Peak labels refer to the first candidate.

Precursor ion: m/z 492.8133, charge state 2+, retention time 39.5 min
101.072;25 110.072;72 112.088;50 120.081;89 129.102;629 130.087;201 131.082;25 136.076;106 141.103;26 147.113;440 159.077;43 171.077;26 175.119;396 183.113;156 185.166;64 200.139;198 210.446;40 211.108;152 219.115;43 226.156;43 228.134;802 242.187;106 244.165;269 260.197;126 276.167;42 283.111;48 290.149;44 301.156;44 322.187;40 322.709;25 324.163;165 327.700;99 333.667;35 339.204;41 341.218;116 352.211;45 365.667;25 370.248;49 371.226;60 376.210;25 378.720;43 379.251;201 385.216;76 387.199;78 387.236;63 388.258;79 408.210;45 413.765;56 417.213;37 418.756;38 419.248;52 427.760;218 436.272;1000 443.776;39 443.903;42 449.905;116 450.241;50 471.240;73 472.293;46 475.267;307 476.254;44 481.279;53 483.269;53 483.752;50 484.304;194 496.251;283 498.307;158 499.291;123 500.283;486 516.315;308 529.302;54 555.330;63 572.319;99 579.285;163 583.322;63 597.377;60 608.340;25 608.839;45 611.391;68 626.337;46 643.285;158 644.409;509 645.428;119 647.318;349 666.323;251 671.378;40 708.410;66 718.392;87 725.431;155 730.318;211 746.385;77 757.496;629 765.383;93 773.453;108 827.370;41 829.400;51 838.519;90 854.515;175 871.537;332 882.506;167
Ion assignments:
147.113: y1
260.197: y2
388.258: y3
516.315: y4
644.409: y5
322.709: y5++
757.496: y6
379.251: y6++
871.537: y7
436.272: y7++
228.134: b2
341.218: b3
597.377: b5
725.431: b6
838.519: b7
129.102: y1-H2O
130.087: y1-NH3
242.187: y2-H2O
370.248: y3-H2O
371.226: y3-NH3
498.307: y4-H2O
499.291: y4-NH3
854.515: y7-NH3
427.760: y7-NH3++
211.108: b2-NH3
226.156: b4-H2O++
708.410: b6-NH3
200.139: a2
484.304: precursor-NH3++
101.072: immonium Q
Potential peptides:
1. INLKQQLK (99%)
Modifications: none
Chemical formula: C44H81N13O12
Mass error: -0.7 ppm
Precursor neutral mass: 983.612 Da

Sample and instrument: Species of origin: Homo sapiens. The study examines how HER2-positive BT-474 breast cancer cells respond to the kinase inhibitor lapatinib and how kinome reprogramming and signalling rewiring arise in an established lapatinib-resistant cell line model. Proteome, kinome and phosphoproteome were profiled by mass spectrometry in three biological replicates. Sample conditions: material: cultured breast cancer cells. Digestion was done with trypsin. Precursor fragmentation: HCD.